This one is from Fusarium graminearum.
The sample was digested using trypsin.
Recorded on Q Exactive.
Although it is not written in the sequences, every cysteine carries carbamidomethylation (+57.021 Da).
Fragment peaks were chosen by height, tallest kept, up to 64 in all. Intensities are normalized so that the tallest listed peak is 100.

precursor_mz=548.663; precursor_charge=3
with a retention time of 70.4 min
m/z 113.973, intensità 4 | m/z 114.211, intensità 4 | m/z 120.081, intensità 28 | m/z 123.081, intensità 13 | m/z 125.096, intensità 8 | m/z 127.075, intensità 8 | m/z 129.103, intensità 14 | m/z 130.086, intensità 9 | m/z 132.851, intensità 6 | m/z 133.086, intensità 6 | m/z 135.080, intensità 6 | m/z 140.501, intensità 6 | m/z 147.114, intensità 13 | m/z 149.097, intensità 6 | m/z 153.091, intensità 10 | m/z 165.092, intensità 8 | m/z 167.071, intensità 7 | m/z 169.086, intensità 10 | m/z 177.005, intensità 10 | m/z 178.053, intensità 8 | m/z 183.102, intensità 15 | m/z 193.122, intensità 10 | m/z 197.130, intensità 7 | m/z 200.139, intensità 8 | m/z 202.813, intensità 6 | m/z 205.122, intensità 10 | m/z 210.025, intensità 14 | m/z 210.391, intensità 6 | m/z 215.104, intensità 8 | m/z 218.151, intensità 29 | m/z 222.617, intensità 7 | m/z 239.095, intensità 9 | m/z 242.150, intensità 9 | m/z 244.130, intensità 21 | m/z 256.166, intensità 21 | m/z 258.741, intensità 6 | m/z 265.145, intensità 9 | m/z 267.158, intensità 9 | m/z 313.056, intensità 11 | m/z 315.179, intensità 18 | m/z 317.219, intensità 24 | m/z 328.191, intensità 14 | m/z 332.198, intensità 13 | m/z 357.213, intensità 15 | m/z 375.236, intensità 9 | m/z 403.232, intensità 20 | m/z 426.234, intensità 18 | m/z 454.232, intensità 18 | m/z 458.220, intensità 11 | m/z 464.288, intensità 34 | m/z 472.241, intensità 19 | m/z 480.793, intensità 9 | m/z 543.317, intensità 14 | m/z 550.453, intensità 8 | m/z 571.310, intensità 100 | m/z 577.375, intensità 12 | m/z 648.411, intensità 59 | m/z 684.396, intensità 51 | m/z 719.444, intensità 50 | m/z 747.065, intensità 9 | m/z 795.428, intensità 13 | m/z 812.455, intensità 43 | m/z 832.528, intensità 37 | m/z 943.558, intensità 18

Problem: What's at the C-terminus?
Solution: Residue: lysine (K).

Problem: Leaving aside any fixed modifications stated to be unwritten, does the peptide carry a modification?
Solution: Nope.

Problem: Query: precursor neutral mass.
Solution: From (m/z − 1.00728) × 3 we get 1642.967 Da.

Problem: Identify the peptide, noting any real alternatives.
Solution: KDLDVIQLAALFVAK [99%]

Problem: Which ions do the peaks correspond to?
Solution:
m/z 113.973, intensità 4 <?> | m/z 114.211, intensità 4 <?> | m/z 120.081, intensità 28 <imm(F)> | m/z 123.081, intensità 13 <?> | m/z 125.096, intensità 8 <?> | m/z 127.075, intensità 8 <?> | m/z 129.103, intensità 14 <y1-H2O> | m/z 130.086, intensità 9 <y1-NH3> | m/z 132.851, intensità 6 <?> | m/z 133.086, intensità 6 <?> | m/z 135.080, intensità 6 <?> | m/z 140.501, intensità 6 <?> | m/z 147.114, intensità 13 <y1> | m/z 149.097, intensità 6 <?> | m/z 153.091, intensità 10 <?> | m/z 165.092, intensità 8 <?> | m/z 167.071, intensità 7 <?> | m/z 169.086, intensità 10 <?> | m/z 177.005, intensità 10 <?> | m/z 178.053, intensità 8 <?> | m/z 183.102, intensità 15 <?> | m/z 193.122, intensità 10 <?> | m/z 197.130, intensità 7 <?> | m/z 200.139, intensità 8 <y2-H2O> | m/z 202.813, intensità 6 <?> | m/z 205.122, intensità 10 <?> | m/z 210.025, intensità 14 <?> | m/z 210.391, intensità 6 <?> | m/z 215.104, intensità 8 <int(DV)> | m/z 218.151, intensità 29 <y2> | m/z 222.617, intensità 7 <?> | m/z 239.095, intensità 9 <?> | m/z 242.150, intensità 9 <int(IQ)> | m/z 244.130, intensità 21 <b2> | m/z 256.166, intensità 21 <int(LAA)> | m/z 258.741, intensità 6 <?> | m/z 265.145, intensità 9 <?> | m/z 267.158, intensità 9 <?> | m/z 313.056, intensità 11 <?> | m/z 315.179, intensità 18 <?> | m/z 317.219, intensità 24 <y3> | m/z 328.191, intensità 14 <?> | m/z 332.198, intensità 13 <int(ALF)> | m/z 357.213, intensità 15 <b3> | m/z 375.236, intensità 9 <?> | m/z 403.232, intensità 20 <?> | m/z 426.234, intensità 18 <?> | m/z 454.232, intensità 18 <b4-H2O> | m/z 458.220, intensità 11 <?> | m/z 464.288, intensità 34 <y4> | m/z 472.241, intensità 19 <b4> | m/z 480.793, intensità 9 <?> | m/z 543.317, intensità 14 <a5> | m/z 550.453, intensità 8 <?> | m/z 571.310, intensità 100 <b5> | m/z 577.375, intensità 12 <y5> | m/z 648.411, intensità 59 <y6> | m/z 684.396, intensità 51 <b6> | m/z 719.444, intensità 50 <y7> | m/z 747.065, intensità 9 <?> | m/z 795.428, intensità 13 <b7-NH3> | m/z 812.455, intensità 43 <b7> | m/z 832.528, intensità 37 <y8> | m/z 943.558, intensità 18 <y9-NH3>

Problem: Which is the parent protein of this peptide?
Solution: Uncharacterized protein (FUG_LOCUS251647, A0A2H3H7N9, Gibberella zeae), residues 127 to 141.

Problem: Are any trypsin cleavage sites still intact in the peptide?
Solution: Number missed: 1, directly after K1.

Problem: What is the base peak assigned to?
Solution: The peak at m/z 571.310 is b5: the first 5 residues (KDLDV), charge 1+.